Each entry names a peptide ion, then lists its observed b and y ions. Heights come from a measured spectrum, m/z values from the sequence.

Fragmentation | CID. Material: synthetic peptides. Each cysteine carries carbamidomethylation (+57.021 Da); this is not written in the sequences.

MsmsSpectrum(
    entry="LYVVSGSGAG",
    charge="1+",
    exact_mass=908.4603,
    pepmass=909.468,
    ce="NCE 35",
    peaks=[(376.223,2.0,"b3"),(435.183,13.0,"y6"),(475.292,3.0,"b4"),(534.252,12.0,"y7"),(562.324,5.0,"b5"),(619.345,7.0,"b6"),(633.320,6.0,"y8"),(706.377,16.0,"b7"),(763.398,17.0,"b8"),(834.436,100.0,"b9")]
)

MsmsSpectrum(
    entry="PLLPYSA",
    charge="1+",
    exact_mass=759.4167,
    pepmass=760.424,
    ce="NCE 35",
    peaks=[(324.228,4.0,"b3"),(340.150,2.0,"y3"),(421.281,2.0,"b4"),(437.203,100.0,"y4"),(550.287,21.0,"y5"),(584.344,10.0,"b5"),(671.376,23.0,"b6")]
)

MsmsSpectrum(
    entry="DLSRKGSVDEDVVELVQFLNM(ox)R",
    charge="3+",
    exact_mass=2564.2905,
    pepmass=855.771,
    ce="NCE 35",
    peaks=[(322.154,4.0,"y2"),(372.704,15.0,"b7^2"),(412.708,2.0,"y6^2"),(436.197,38.0,"y3"),(462.242,1.0,"y7^2"),(472.251,5.0,"b4"),(479.751,7.0,"b9^2"),(544.273,4.0,"b10^2"),(549.281,24.0,"y4"),(583.305,2.0,"y9^2"),(600.346,4.0,"b5"),(601.786,13.0,"b11^2"),(632.840,10.0,"y10^2"),(651.320,17.0,"b12^2"),(657.368,4.0,"b6"),(682.374,3.0,"y11^2"),(696.350,50.0,"y5"),(700.854,13.0,"b13^2"),(739.887,1.0,"y12^2"),(744.400,5.0,"b7"),(765.376,39.0,"b14^2"),(804.409,5.0,"y13^2"),(821.918,32.0,"b15^2"),(824.408,79.0,"y6"),(843.468,5.0,"b8"),(861.922,1.0,"y14^2"),(871.452,58.0,"b16^2"),(911.456,2.0,"y15^2"),(923.477,42.0,"y7"),(935.481,66.0,"b17^2"),(954.972,2.0,"y16^2"),(958.495,7.0,"b9"),(983.483,2.0,"y17^2"),(1009.015,49.0,"b18^2"),(1036.561,20.0,"y8"),(1047.530,4.0,"y18^2"),(1065.557,100.0,"b19^2"),(1087.538,5.0,"b10"),(1122.579,22.0,"b20^2"),(1125.581,1.0,"y19^2"),(1165.603,21.0,"y9"),(1169.097,2.0,"y20^2"),(1196.097,12.0,"b21^2"),(1202.565,5.0,"b11"),(1264.672,10.0,"y10"),(1301.633,6.0,"b12"),(1363.740,4.0,"y11"),(1400.702,4.0,"b13"),(1529.744,2.0,"b14"),(1607.810,2.0,"y13"),(1642.828,1.0,"b15"),(1741.897,1.0,"b16")]
)

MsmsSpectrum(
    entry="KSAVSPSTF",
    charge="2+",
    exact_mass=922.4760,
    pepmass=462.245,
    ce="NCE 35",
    peaks=[(166.086,48.0,"y1"),(216.134,2.0,"b2"),(267.134,18.0,"y2"),(287.171,1.0,"b3"),(354.166,11.0,"y3"),(379.706,20.0,"b8^2"),(386.240,93.0,"b4"),(451.219,52.0,"y4"),(473.272,41.0,"b5"),(538.251,90.0,"y5"),(570.325,2.0,"b6"),(637.319,3.0,"y6"),(657.357,24.0,"b7"),(708.356,2.0,"y7"),(758.404,100.0,"b8")]
)

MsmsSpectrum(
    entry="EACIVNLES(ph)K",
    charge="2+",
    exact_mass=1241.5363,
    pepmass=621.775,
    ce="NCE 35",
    peaks=[(201.087,1.0,"b2"),(314.111,12.0,"y2"),(361.118,13.0,"b3"),(385.178,1.0,"y6^2"),(443.154,12.0,"y3"),(474.202,9.0,"b4"),(521.736,24.0,"y8^2"),(556.238,37.0,"y4"),(557.254,18.0,"y9^2"),(573.270,42.0,"b5"),(670.281,100.0,"y5"),(687.313,2.0,"b6"),(769.349,74.0,"y6"),(800.397,3.0,"b7"),(882.433,23.0,"y7"),(929.440,3.0,"b8"),(1042.464,8.0,"y8"),(1113.501,1.0,"y9")]
)